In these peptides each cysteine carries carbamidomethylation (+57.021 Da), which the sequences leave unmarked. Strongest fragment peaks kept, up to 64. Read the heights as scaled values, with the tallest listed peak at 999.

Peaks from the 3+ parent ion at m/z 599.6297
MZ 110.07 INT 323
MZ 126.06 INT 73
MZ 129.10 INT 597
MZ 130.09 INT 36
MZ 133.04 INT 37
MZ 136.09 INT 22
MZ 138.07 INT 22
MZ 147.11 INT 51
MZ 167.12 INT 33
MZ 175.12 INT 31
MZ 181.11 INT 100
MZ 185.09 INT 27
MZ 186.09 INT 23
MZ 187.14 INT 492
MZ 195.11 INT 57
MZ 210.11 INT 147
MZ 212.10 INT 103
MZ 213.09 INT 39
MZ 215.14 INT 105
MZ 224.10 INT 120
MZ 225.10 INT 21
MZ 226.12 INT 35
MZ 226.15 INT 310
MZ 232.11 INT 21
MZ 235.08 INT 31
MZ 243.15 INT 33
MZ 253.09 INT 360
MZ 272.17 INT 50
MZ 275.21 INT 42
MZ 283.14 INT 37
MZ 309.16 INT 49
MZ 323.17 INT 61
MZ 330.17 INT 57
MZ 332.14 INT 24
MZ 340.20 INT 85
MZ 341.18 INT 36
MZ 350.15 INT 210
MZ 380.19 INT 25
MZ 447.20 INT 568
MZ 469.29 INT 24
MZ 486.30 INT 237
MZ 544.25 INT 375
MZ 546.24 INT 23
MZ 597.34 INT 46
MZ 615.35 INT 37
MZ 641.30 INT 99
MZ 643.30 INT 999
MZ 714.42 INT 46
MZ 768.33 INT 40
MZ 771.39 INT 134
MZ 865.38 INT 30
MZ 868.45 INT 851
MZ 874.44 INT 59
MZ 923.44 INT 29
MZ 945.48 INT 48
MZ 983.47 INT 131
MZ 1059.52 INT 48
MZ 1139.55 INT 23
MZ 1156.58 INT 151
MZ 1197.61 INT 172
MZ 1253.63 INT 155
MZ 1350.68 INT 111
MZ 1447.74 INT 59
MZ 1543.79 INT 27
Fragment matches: y1 (147.11), y2 (275.21), y4 (486.30), y5 (615.35), y6 (714.42), y7 (874.44), y8 (945.48), y9 (1059.52), y10 (1156.58), y11 (1253.63), y12 (1350.68), y13 (1447.74), b2 (253.09), b3 (350.15), b4 (447.20), b4 2+ (224.10), b5 (544.25), b6 (641.30), b9 (923.44), y1-H2O (129.10), y1-NH3 (130.09), y5-H2O (597.34), y10-NH3 (1139.55), b2-H2O (235.08), b3-H2O (332.14), a2 (225.10), internal-PNA (283.14), internal-PPN (309.16), internal-PNK (340.20), internal-PPNA (380.19), Imm-H (110.07), Imm-C(cam) (133.04)
Proposed peptide: HDPPPPPNACVEPNKK
P(correct): 99%
Modified residues: only the fixed ones
Chemical formula: C78H121N23O24S
Calculated mass: 1795.8676 Da
Error: -0.2 ppm
Intensity explained: 49%
Observed mass: 1795.867 Da
Residues the ladder does not order: H1-D2, P13-N14

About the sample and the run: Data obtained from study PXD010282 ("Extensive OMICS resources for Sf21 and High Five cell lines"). Organisms in this study: Spodoptera frugiperda and Trichoplusia ni. Sample conditions: strain: Sf21; material: cells; extract: tryptic peptides, high pH reversed-phase prefractionated; method: MaxQuant Andromeda peak list, HCD FTMS. Digest: trypsin. Where isotope peaks gave a fragment's charge, it was converted to its singly charged m/z.